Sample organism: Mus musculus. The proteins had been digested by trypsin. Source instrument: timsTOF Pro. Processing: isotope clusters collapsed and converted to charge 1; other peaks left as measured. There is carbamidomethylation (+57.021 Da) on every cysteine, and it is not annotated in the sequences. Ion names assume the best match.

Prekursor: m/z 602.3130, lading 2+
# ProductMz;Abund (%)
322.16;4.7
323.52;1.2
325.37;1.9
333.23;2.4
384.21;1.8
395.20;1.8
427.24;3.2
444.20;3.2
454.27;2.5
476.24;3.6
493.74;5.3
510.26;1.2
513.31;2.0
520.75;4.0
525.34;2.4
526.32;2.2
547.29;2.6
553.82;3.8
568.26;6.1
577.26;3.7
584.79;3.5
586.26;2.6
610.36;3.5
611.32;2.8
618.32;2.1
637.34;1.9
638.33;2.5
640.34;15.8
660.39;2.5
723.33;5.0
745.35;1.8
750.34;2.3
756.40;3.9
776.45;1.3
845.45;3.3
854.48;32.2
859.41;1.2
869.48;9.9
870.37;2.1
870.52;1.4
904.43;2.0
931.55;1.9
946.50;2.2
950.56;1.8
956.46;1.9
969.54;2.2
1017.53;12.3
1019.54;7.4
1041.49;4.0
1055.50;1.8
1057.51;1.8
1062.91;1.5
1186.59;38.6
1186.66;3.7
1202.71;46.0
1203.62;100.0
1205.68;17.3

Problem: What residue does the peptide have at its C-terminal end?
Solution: Lysine, symbol K.

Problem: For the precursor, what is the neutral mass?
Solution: Take the m/z, subtract 1.00728, multiply what remains by 2, and you get 1202.611 Da.

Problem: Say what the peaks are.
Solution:
454.27  y4
640.34  y6
854.48  y7
1017.53  y8
750.34  b5
444.20  b6(2+)
493.74  b7(2+)
1057.51  b8
870.37  b6-NH3
520.75  b8-NH3(2+)
322.16  a2

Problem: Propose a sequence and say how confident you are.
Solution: WYK[hydroxyisobutyryl]DAHVAK
Certainty: 90%

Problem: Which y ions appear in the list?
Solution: y4, y6, y7 and y8.

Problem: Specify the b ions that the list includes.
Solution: b5, b6, b7 and b8.

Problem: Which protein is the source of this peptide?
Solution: eIF5-mimic protein 2 (Bzw1, Q9CQC6), residues 380 to 388.

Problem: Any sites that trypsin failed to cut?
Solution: There are none.